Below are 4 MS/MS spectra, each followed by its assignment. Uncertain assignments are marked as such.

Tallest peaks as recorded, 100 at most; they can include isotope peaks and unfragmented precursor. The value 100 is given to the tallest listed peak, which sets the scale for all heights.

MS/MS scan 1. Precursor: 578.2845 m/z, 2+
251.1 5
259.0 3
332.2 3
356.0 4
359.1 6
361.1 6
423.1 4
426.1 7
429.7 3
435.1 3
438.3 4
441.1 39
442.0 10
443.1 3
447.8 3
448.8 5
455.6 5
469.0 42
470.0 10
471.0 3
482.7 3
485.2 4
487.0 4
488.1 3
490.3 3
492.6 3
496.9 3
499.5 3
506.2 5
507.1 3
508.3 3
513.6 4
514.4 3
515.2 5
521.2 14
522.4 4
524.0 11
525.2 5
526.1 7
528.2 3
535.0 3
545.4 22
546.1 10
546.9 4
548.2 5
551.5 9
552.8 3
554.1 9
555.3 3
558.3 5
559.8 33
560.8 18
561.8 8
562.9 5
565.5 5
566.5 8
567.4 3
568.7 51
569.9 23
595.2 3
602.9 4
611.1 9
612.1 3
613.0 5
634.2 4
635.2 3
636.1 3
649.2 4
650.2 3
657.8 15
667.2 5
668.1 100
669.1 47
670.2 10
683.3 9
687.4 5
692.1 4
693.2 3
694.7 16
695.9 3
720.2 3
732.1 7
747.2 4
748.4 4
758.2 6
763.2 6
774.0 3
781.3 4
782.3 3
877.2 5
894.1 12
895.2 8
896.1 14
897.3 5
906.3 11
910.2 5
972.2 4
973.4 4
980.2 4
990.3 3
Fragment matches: 361.1 = y3 +TIK | 524.0 = y4 +Y | 611.1 = y5 +S | 668.1 = y6 +G | 781.3 = y7 +I | 896.1 = y8 +D | 487.0 = b4 | 895.2 = b8 | 763.2 = y7-H2O | 356.0 = b3-H2O | 469.0 = b4-H2O | 526.1 = b5-H2O | 613.0 = b6-H2O | 877.2 = b8-H2O | 990.3 = b9-H2O | 568.7 = p-H2O++ | 470.0 = b4-H2O isotope | 612.1 = y5 isotope | 669.1 = y6 isotope | 897.3 = y8 isotope
Peptide: EEDIGSYTIK with an M+1 precursor (confidence 99%)

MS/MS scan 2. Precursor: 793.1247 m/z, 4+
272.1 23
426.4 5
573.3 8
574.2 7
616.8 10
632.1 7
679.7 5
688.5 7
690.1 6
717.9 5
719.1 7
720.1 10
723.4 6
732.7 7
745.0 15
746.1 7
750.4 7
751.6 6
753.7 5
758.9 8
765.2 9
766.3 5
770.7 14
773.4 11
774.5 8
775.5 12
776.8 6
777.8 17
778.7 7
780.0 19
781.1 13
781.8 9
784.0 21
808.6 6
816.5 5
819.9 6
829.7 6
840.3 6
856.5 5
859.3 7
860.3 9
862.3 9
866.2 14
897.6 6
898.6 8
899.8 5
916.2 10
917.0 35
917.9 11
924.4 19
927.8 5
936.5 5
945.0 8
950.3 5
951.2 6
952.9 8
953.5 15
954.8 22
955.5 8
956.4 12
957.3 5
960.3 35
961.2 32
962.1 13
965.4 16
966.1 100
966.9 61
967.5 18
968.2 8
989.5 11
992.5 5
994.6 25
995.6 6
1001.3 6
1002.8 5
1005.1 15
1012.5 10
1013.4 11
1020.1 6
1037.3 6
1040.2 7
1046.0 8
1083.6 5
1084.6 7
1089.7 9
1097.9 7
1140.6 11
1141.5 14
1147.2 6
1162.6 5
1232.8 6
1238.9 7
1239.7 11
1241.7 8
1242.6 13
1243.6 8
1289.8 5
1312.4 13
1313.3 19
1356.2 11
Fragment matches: 272.1 = y2 +PR | 573.3 = y4 +WD | 859.3 = y7 +NGD | 954.8 = y17++ | 862.3 = y24+++ | 994.6 = y27+++ +SFY | 770.7 = b21+++ | 956.4 = y8-H2O | 1242.6 = b11-H2O | 957.3 = y8-H2O isotope
Peptide: WSFYQIAGIHGLPHAPFDGVDNGDWDPR with an M+2 precursor (confidence 75%); or WSFYQIAGIHGLPHAPFDGVDN(deam)GDWDPR with an M+1 precursor (confidence 20%)
The 1 Da shift has two readings: isotope or deamidation.

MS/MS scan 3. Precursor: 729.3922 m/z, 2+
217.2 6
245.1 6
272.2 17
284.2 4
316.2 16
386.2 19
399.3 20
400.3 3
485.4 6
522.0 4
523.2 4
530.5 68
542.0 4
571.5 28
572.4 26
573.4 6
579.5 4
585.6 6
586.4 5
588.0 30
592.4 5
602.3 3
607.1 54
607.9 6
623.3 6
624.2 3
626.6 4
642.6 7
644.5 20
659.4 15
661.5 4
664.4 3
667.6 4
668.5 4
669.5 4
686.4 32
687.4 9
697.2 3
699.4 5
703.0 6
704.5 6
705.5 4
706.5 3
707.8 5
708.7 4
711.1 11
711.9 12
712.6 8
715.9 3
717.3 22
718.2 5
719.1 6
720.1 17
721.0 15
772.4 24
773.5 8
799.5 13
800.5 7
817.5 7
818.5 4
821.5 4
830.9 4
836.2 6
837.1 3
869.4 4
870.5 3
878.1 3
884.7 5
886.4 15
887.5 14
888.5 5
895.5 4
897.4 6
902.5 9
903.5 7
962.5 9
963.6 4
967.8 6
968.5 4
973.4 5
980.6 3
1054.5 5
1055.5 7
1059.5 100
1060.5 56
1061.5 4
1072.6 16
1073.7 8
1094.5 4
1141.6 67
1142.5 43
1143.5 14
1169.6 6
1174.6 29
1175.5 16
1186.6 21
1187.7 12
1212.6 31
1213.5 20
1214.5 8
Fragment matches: 272.2 = y2 +PR | 386.2 = y3 +N | 485.4 = y4 +V | 572.4 = y5 +S | 686.4 = y6 +N | 799.5 = y7 +L | 962.5 = y8 +Y | 1059.5 = y9 +P | 530.5 = y9++ | 1174.6 = y10 +D | 588.0 = y10++ | 644.5 = y11++ +L | 284.2 = b3 +GLL | 399.3 = b4 +D | 659.4 = b6 +PY | 772.4 = b7 +L | 886.4 = b8 +N | 973.4 = b9 +S | 1072.6 = b10 +V | 1186.6 = b11 +N | 869.4 = b8-NH3 | 1054.5 = b10-H2O | 1055.5 = b10-NH3 | 1169.6 = b11-NH3 | 573.4 = y5 isotope | 687.4 = y6 isotope | 773.5 = b7 isotope | 800.5 = y7 isotope | 963.6 = y8 isotope | 1060.5 = y9 isotope | 1073.7 = b10 isotope | 1175.5 = y10 isotope | 1187.7 = b11 isotope
Peptide: GLLDPYLNSVNPR (confidence 99%)

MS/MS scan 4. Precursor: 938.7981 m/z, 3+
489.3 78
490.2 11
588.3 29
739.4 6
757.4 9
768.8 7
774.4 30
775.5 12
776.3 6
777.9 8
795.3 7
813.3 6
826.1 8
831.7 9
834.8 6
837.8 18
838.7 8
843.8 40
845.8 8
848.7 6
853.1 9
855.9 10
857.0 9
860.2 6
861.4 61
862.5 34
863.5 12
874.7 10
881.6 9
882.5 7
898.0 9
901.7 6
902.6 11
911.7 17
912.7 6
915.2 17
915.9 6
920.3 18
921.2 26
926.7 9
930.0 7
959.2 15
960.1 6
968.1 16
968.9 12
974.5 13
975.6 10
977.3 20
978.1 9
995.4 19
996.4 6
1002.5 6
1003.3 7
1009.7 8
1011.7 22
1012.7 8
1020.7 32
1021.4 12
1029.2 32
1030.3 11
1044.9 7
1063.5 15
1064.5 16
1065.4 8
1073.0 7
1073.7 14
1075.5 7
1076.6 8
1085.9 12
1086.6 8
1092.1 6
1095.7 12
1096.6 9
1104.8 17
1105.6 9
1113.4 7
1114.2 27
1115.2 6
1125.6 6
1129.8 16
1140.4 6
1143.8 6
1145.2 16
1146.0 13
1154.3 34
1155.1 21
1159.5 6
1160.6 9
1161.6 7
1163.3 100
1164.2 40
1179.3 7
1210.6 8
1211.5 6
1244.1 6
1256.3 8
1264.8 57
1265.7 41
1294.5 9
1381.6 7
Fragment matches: 489.3 = y4 | 588.3 = y5 +V | 774.4 = y6 +W | 861.4 = y7 +S | 974.5 = y8 +I | 1075.5 = y9 +T | 1029.2 = y18++ | 1085.9 = y19++ +I | 1264.8 = y22++ +PNF | 843.8 = y22+++ | 757.4 = b7 | 977.3 = b18++ | 1020.7 = b19++ +S | 1163.3 = b21++ +WV | 739.4 = b7-H2O | 1011.7 = b19-H2O++ | 1154.3 = b21-H2O++ | 490.2 = y4 isotope | 775.5 = y6 isotope | 975.6 = y8 isotope
Peptide: EGVPNFIPVHLFDEGSTISWVPC(cam)GR with an M+1 precursor (confidence 99%)

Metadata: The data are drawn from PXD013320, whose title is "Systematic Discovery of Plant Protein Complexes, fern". The analysed material came from Ceratopteris richardii. Protease: trypsin. The instrument was Orbitrap Fusion. Low-resolution MS/MS; allow 0.5 m/z on fragment masses.